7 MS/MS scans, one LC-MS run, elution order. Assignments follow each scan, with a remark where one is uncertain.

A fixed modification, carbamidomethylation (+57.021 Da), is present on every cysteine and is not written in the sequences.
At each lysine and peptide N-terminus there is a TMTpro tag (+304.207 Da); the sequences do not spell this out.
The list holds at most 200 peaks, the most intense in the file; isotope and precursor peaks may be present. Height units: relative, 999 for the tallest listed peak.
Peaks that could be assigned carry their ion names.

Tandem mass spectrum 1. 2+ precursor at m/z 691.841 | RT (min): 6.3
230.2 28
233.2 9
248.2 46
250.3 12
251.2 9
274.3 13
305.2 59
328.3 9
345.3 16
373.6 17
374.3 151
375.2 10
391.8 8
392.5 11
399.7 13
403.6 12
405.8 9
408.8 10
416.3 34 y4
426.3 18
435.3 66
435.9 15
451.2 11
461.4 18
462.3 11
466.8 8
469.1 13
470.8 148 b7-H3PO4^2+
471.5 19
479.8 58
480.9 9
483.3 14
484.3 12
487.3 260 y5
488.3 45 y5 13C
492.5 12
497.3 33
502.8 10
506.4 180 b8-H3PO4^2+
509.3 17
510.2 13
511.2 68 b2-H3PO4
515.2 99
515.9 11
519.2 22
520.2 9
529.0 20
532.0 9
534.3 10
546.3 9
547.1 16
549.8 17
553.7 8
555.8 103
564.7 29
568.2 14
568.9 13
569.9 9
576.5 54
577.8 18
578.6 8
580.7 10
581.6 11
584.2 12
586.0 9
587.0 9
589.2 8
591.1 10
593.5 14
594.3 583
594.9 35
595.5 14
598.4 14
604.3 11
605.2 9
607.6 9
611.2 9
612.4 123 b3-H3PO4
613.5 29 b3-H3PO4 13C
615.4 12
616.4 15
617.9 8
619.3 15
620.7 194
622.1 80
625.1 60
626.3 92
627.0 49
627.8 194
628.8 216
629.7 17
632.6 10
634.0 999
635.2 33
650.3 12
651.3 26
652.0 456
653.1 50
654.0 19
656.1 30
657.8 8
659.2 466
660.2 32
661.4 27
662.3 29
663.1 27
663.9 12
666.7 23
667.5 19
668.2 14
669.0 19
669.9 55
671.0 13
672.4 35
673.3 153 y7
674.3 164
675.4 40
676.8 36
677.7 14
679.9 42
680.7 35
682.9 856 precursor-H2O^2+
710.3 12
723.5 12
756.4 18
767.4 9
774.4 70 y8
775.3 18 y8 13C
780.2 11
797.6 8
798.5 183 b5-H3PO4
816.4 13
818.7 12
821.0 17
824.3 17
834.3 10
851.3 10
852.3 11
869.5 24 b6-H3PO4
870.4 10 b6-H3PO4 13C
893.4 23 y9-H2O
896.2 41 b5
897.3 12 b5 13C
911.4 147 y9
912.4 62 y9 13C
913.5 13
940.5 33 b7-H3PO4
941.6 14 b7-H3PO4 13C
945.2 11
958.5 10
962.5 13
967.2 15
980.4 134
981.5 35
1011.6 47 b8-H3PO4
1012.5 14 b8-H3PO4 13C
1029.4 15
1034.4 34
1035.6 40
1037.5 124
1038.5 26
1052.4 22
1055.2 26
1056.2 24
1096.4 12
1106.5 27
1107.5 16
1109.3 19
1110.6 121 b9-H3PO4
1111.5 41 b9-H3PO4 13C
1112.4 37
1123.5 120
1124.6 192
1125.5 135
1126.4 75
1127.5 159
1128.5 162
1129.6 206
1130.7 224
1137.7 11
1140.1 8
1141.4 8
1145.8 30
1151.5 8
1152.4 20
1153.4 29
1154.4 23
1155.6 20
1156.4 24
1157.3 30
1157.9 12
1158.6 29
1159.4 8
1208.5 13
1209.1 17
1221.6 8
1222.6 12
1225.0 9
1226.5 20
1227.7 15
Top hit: S[+79.9663]HTGEAAAVR
Reliability: 98%
PTMs: phosphorylation on S1
Calculated mass: 1381.6676 Da
Explained intensity: 25%
Organism: Mus musculus
Peptide ends: one end was not made by the enzyme

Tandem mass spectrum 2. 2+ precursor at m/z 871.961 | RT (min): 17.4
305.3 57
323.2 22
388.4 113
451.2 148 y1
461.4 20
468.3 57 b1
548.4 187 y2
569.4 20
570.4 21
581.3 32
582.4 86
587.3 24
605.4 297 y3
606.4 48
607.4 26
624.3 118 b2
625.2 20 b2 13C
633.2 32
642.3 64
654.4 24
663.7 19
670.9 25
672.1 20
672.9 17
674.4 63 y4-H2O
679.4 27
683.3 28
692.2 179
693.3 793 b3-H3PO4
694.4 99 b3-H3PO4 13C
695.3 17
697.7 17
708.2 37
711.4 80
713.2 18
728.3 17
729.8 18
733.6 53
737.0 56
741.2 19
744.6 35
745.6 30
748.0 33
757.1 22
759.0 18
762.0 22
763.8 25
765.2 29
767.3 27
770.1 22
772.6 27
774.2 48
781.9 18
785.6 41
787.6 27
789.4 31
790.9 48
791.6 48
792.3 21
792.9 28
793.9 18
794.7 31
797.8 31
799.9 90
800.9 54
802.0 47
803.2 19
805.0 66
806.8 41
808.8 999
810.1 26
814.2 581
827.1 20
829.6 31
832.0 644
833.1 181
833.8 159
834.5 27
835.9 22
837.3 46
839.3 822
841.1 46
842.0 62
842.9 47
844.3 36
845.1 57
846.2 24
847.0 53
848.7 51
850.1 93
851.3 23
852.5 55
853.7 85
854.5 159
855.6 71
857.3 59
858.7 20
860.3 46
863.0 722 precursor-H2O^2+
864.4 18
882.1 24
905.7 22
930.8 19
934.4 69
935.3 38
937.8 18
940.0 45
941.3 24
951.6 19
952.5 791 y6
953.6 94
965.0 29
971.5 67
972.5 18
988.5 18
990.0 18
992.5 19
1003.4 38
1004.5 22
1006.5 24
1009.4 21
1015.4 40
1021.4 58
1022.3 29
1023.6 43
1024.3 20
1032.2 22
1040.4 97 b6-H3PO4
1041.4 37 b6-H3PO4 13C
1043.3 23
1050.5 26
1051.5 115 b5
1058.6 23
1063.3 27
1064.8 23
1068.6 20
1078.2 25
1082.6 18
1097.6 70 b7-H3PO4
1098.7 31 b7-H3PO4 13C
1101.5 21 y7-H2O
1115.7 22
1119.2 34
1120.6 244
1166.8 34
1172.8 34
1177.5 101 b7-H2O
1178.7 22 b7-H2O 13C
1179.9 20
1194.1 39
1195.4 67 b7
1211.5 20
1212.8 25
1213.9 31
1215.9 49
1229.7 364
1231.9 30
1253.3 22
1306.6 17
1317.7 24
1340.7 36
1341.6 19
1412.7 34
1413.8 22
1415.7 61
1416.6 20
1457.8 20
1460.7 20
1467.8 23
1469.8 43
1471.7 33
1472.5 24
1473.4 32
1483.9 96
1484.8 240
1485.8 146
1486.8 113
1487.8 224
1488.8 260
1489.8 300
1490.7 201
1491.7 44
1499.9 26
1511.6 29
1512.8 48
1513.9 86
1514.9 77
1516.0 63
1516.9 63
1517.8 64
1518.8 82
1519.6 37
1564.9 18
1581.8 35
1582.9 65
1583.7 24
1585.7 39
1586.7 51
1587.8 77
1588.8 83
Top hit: YRS[+79.9663]PYSGPK
Reliability: 95%
PTMs: phosphorylation on S3
Calculated mass: 1741.9050 Da
Explained intensity: 25%
Organism: Mus musculus
Peptide ends: one end was not made by the enzyme

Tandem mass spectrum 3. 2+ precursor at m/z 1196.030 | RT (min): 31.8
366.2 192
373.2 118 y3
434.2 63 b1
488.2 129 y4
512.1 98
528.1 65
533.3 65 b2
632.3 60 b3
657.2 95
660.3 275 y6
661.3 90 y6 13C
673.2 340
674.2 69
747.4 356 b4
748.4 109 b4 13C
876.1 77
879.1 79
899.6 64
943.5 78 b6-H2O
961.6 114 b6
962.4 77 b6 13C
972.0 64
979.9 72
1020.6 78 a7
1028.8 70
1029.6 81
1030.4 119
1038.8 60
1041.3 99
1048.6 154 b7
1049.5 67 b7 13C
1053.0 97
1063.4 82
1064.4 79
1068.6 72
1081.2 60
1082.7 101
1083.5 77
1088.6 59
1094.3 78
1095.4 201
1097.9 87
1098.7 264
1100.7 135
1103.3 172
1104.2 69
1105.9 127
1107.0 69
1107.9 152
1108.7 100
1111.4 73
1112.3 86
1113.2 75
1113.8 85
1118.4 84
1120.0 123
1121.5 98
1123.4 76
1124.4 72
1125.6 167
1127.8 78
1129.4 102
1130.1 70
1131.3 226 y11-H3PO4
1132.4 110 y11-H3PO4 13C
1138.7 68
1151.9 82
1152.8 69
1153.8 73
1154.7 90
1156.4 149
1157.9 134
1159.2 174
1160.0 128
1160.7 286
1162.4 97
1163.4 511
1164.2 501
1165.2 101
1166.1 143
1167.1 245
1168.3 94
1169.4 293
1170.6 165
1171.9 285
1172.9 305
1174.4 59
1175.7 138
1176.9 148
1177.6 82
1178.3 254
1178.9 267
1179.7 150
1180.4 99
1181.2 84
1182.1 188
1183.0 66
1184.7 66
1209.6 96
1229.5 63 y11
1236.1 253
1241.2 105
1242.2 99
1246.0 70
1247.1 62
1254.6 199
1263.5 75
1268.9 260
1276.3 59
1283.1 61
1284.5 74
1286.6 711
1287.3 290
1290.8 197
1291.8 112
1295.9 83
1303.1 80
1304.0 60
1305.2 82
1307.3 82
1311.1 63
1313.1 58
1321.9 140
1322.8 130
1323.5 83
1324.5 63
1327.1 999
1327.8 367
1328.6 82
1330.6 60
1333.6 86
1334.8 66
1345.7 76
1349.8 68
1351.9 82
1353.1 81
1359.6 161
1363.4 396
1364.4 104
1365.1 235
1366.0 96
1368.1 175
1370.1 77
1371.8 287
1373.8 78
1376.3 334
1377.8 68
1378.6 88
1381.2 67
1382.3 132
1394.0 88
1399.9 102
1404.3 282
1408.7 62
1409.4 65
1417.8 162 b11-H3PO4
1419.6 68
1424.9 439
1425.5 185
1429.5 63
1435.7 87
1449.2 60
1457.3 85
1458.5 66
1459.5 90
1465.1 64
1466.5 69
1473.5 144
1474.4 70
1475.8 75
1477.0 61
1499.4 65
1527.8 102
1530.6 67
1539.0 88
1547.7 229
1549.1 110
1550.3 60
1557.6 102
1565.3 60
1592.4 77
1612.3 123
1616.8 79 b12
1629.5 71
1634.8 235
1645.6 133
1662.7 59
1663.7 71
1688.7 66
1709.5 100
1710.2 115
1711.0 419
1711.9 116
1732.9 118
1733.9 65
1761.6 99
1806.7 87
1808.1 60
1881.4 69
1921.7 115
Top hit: EVVDTLSNGS[+79.9663]ETDGDDTPR
Reliability: 40%
Close rivals: EVVDTLSNGSET[+79.9663]DGDDTPR (25%); EVVDTLS[+79.9663]NGSETDGDDTPR (5%)

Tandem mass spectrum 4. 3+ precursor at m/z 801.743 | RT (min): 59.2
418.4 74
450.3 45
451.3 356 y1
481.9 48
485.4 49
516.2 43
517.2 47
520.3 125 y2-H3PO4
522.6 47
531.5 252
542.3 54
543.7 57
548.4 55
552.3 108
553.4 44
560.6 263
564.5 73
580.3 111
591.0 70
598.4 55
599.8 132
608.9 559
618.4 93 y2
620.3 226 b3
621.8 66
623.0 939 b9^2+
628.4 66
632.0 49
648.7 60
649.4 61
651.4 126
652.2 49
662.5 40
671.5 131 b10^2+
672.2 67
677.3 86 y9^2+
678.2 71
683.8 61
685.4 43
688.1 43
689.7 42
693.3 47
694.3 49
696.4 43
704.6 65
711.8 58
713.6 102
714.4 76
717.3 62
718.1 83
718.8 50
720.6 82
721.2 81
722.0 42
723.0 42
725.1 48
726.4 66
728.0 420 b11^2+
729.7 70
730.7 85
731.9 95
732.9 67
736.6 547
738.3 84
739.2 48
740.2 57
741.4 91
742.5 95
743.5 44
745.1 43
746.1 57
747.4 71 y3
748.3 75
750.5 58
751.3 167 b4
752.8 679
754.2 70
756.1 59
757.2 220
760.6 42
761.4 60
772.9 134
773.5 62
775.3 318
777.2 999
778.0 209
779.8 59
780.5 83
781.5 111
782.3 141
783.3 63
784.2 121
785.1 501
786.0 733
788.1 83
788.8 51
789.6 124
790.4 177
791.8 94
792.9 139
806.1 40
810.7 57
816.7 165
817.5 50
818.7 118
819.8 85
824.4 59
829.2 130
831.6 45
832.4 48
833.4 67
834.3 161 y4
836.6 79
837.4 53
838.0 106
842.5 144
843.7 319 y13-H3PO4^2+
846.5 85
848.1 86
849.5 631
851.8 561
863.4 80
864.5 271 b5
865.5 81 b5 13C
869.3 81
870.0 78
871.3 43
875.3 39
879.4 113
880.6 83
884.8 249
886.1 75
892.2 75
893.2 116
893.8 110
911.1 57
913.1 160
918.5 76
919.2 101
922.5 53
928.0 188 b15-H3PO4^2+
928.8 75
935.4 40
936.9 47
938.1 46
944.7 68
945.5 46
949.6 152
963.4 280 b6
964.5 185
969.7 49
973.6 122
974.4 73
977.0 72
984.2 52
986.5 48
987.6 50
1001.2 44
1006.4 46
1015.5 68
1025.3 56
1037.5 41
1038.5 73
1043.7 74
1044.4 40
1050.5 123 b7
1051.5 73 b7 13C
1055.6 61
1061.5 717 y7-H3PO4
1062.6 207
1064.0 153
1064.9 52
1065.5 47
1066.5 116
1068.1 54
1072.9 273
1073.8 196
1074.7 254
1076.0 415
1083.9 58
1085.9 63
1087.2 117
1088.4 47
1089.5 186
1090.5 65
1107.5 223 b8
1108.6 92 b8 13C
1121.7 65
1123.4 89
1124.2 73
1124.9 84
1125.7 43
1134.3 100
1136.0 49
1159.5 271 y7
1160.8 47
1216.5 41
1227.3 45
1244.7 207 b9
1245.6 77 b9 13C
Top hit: LSDMIVSGHPIDSES[+79.9663]K
Reliability: 98%
PTMs: phosphorylation on S15
Calculated mass: 2402.2050 Da
Explained intensity: 22%
Organism: Mus musculus
Peptide ends: one end was not made by the enzyme

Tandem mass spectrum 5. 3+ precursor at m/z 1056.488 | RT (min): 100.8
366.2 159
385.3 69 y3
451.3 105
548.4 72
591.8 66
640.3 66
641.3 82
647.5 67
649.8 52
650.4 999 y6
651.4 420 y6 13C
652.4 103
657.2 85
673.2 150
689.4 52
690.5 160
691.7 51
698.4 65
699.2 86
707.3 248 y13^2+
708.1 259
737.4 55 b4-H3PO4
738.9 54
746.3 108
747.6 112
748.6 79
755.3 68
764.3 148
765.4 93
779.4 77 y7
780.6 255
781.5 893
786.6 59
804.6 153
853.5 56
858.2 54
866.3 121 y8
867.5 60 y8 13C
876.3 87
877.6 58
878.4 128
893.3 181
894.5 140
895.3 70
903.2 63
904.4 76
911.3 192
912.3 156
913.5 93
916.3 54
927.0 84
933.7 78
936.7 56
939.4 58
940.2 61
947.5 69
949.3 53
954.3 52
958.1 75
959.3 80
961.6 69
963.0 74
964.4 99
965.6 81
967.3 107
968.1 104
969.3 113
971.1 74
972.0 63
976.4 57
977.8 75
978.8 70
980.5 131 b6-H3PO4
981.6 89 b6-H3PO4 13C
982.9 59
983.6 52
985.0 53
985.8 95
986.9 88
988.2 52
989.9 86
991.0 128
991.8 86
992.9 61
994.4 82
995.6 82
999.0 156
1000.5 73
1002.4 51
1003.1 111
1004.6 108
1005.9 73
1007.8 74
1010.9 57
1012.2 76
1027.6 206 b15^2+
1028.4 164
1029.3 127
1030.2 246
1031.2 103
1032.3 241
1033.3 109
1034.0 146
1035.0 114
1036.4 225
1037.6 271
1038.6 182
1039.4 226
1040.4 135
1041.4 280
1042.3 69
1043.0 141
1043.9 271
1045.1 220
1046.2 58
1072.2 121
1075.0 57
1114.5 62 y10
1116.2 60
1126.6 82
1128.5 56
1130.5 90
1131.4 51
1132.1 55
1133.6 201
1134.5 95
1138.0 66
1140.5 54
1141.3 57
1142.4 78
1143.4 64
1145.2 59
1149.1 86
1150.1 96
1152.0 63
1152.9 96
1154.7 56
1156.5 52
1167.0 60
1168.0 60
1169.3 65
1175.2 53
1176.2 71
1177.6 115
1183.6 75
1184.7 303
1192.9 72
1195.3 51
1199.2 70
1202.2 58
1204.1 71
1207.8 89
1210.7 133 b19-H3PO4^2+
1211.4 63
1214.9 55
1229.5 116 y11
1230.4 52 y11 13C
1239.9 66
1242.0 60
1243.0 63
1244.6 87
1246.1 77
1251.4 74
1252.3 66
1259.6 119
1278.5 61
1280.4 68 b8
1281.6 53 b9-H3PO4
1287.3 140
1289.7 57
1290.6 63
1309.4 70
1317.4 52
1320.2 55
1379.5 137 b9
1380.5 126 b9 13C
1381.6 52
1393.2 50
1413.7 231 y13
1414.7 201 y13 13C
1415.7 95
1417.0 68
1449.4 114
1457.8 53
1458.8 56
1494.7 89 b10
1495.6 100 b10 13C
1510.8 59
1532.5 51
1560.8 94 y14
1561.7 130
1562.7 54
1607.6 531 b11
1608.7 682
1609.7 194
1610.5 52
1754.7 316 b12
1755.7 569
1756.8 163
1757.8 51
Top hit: TS[+79.9663]FDQDSDVDIFPSDFTSEPPALPR
Reliability: 45%
Close rivals: TSFDQDS[+79.9663]DVDIFPSDFTSEPPALPR (30%); T[+79.9663]SFDQDSDVDIFPSDFTSEPPALPR (15%)
Organism: Mus musculus

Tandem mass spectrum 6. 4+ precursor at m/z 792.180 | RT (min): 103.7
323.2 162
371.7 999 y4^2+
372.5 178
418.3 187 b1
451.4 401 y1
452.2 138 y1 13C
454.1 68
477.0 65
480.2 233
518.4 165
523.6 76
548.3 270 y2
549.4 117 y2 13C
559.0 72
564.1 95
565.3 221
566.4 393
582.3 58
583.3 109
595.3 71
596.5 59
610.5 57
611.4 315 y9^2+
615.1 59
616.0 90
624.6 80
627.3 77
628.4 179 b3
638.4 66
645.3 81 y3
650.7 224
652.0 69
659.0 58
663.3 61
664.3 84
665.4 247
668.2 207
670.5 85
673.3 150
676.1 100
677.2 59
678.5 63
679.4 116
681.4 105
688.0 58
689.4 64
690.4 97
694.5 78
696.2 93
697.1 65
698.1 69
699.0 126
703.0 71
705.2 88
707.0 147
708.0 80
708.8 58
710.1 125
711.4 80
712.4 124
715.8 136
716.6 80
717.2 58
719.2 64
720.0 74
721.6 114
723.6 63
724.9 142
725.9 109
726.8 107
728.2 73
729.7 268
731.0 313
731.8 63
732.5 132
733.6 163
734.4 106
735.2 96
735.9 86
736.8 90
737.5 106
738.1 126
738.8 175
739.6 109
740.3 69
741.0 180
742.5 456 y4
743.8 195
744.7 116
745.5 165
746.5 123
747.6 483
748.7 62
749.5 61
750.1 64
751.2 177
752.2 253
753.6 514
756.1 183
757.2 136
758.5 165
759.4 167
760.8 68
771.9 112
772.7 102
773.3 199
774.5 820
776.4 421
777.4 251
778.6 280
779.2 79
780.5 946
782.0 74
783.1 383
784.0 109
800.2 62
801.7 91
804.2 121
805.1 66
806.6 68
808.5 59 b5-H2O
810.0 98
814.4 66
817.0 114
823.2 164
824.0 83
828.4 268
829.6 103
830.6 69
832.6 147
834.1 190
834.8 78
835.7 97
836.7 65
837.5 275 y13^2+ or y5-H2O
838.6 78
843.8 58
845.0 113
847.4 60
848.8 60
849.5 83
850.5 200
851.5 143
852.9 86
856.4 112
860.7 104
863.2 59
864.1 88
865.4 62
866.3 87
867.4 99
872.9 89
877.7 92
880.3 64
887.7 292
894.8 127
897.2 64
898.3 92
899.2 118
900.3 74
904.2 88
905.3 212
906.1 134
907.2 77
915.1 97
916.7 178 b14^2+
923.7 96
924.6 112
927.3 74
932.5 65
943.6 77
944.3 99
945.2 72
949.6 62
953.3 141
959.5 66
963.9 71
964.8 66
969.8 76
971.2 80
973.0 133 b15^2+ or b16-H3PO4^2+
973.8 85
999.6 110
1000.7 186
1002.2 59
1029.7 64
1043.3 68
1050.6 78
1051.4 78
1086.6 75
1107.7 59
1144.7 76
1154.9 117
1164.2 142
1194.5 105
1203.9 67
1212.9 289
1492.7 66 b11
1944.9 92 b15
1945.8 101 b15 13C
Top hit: IPLPTGDTS[+79.9663]PEPELLPGDPLPPPK
Reliability: 70%
Close rivals: IPLPTGDT[+79.9663]SPEPELLPGDPLPPPK (10%); IPLPT[+79.9663]GDTSPEPELLPGDPLPPPK (10%)
Organism: Mus musculus

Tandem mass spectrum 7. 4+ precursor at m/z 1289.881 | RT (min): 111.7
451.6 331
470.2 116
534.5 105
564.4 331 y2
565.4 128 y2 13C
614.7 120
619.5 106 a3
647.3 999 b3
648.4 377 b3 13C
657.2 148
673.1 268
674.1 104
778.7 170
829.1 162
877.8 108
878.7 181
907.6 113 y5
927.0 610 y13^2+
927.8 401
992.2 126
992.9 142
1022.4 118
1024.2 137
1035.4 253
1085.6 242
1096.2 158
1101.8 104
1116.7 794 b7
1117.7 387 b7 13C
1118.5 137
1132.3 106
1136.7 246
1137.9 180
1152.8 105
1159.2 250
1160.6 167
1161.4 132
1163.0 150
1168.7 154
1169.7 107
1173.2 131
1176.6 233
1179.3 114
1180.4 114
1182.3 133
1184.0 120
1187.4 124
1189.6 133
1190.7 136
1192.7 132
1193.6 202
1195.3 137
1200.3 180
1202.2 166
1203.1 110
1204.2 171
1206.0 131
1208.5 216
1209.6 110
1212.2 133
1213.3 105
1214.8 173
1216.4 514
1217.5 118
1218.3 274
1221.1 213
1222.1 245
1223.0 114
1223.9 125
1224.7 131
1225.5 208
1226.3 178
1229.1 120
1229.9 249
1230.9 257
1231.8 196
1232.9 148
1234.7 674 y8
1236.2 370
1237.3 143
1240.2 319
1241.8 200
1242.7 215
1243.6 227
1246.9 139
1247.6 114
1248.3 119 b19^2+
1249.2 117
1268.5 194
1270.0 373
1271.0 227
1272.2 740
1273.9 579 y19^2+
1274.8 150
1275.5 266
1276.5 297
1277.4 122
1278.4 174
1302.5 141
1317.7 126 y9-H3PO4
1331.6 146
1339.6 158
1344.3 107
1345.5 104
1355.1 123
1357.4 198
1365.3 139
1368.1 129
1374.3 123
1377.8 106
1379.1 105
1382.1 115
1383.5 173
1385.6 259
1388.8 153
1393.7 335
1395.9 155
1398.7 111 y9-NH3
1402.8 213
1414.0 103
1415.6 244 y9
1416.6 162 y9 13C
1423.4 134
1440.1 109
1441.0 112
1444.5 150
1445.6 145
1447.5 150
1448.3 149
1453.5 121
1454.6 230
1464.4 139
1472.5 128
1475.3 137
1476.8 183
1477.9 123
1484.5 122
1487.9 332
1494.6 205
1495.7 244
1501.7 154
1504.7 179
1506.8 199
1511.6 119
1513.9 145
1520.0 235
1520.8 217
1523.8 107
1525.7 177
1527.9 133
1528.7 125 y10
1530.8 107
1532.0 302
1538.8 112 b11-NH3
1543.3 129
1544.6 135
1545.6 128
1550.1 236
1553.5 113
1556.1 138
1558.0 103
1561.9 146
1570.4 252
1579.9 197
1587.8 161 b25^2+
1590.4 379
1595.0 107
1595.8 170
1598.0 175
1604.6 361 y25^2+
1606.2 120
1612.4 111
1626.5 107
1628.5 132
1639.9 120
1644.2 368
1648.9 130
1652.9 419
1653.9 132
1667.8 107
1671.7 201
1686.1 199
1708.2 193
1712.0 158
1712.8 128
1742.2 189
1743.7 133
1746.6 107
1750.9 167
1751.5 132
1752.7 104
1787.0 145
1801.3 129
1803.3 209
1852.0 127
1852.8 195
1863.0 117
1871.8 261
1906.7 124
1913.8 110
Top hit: QTLPPFQPQITDDYGLDNFDTQFTSEPVQLT[+79.9663]PDDEDVIK with an M+1 precursor
Reliability: 85%
PTMs: phosphorylation on T31
Calculated mass: 5154.4772 Da
Explained intensity: 17%
Organism: Mus musculus

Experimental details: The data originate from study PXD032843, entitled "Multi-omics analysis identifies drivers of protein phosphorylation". The sample under study is from Mus musculus. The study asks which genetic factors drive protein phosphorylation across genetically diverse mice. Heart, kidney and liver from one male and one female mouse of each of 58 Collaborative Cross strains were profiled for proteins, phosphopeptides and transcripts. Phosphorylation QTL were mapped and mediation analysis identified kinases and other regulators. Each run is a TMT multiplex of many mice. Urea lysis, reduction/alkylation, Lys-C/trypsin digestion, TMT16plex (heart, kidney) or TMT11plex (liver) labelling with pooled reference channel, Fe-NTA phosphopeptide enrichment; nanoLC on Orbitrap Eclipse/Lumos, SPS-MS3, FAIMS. Experimental condition: strain: Collaborative Cross strains (mixed in multiplex); material: kidney; treatment: fasted 6 hours; extract: Fe-NTA phosphopeptide enrichment; multiplexed samples: male and female mice of 58 Collaborative Cross strains plus pooled reference. The digestion used Lys-C. Ions fragmented via CID. Fragment tolerance: 0.5 m/z.